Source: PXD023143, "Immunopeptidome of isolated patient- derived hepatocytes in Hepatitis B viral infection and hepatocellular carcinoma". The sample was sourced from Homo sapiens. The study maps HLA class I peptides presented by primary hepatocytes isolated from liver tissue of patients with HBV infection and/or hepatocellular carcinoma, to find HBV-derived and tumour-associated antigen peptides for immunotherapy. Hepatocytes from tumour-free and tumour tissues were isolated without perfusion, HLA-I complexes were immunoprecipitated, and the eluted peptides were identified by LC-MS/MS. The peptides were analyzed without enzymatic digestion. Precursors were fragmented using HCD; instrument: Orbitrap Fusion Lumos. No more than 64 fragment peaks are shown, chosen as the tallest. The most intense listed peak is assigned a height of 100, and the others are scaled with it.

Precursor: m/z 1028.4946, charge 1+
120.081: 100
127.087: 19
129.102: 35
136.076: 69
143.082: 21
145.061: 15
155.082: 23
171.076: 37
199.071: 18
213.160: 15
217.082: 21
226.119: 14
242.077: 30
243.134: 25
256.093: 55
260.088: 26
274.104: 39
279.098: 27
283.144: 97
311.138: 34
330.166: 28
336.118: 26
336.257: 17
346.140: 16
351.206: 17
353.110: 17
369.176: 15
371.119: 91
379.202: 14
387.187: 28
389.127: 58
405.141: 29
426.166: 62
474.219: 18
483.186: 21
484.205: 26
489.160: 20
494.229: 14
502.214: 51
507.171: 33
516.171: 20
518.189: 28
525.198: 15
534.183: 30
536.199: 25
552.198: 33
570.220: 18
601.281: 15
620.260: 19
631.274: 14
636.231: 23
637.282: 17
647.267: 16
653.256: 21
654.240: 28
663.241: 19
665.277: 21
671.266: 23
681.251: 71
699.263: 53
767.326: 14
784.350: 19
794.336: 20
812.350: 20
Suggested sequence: FYDGSEIVV, probability 0.98
Precursor error: +1.1 ppm
Bonds covered: 6 of 8
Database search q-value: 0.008
Observed mass: 1027.487 Da
Stretches of unproven order: F1-Y2
Identified fragments:
| m/z | ion |
|---|---|
| 120.081 | Imm-F |
| 136.076 | Imm-Y |
| 242.077 | int. DGS-18 |
| 256.093 | int. GSE-18 |
| 260.088 | int. DGS |
| 274.104 | int. GSE |
| 283.144 | a2 |
| 311.138 | b2 |
| 330.166 | int. SEI |
| 336.118 | int. YDG |
| 387.187 | int. GSEI |
| 389.127 | int. DGSE |
| 426.166 | b3 |
| 483.186 | b4 |
| 570.220 | b5 |
| 671.266 | a6 |
| 681.251 | b6-18 |
| 699.263 | b6 |
| 784.350 | a7 |
| 794.336 | b7-18 |
| 812.350 | b7 |